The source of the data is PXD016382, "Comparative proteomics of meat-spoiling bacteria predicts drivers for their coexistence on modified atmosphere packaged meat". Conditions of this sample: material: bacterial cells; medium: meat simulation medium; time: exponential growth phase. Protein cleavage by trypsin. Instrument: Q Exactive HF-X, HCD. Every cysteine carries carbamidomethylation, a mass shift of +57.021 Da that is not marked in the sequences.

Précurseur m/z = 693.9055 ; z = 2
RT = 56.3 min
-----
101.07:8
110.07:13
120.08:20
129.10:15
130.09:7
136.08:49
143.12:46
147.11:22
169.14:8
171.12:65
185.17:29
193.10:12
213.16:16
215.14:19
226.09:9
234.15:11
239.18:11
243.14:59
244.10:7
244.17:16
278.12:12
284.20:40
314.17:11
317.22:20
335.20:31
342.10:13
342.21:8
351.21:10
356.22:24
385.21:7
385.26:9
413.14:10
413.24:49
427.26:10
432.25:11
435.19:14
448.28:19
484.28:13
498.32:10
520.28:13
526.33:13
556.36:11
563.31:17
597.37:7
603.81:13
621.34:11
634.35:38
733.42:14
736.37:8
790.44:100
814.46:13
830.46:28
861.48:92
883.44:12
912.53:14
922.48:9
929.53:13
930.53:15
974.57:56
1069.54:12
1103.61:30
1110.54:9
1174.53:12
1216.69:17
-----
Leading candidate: AVLELAGVADITSK
Chance of being right: 99%
Other possibilities: -
Chemical formula: C61H107N15O21 | Monoisotopic mass: 1385.7766 Da | Intensity explained: 65% | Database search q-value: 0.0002 | Protein match: Small ribosomal subunit protein uS5 (rpsE, A0AAW9JV27) | Precursor neutral mass: 1385.796 Da
Assigned peaks:
m/z 129.10: y1-H2O
m/z 130.09: y1-NH3
m/z 143.12: a2
m/z 147.11: y1
m/z 171.12: b2
m/z 185.17: int VL-CO
m/z 213.16: int VL
m/z 215.14: int IT
m/z 234.15: y2
m/z 243.14: int LE
m/z 284.20: b3
m/z 314.17: int ELA
m/z 335.20: y3
m/z 342.21: int VLE
m/z 356.22: int LEL
m/z 413.24: b4
m/z 427.26: int LELA
m/z 448.28: y4
m/z 526.33: b5
m/z 563.31: y5
m/z 597.37: b6
m/z 634.35: y6
m/z 733.42: y7
m/z 790.44: y8
m/z 861.48: y9
m/z 974.57: y10
m/z 1103.61: y11
m/z 1216.69: y12